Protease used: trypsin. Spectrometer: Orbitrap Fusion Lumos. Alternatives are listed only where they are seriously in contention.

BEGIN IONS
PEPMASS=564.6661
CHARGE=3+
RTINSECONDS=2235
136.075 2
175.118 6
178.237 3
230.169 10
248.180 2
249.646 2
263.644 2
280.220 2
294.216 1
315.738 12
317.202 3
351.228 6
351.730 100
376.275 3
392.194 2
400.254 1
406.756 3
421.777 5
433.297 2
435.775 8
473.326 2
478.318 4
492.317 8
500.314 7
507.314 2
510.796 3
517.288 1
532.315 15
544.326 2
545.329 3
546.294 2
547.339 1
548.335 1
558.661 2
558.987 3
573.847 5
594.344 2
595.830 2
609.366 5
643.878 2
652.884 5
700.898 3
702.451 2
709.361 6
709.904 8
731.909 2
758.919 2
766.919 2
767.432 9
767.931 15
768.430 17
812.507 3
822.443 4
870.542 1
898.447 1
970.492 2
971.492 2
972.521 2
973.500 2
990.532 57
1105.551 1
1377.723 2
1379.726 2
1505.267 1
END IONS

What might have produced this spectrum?
1. (tmt)-K(tmt)DPALYASNVR 99%

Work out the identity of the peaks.
136.075 -> imm(Y), 175.118 -> y1, 230.169 -> tag ion, 294.216 -> b1^2+, 351.730 -> b2^2+, 400.254 -> b3^2+, 435.775 -> b4^2+, 492.317 -> b5^2+, 546.294 -> y5, 558.661 -> parent-18^3+, 558.987 -> parent-17^3+, 573.847 -> b6^2+, 609.366 -> b7^2+, 643.878 -> b8-18^2+, 652.884 -> b8^2+, 700.898 -> b9-18^2+, 702.451 -> b2, 709.361 -> y6, 709.904 -> b9^2+, 822.443 -> y7, 870.542 -> b4, 972.521 -> y9-18, 973.500 -> y9-17, 990.532 -> y9, 1105.551 -> y10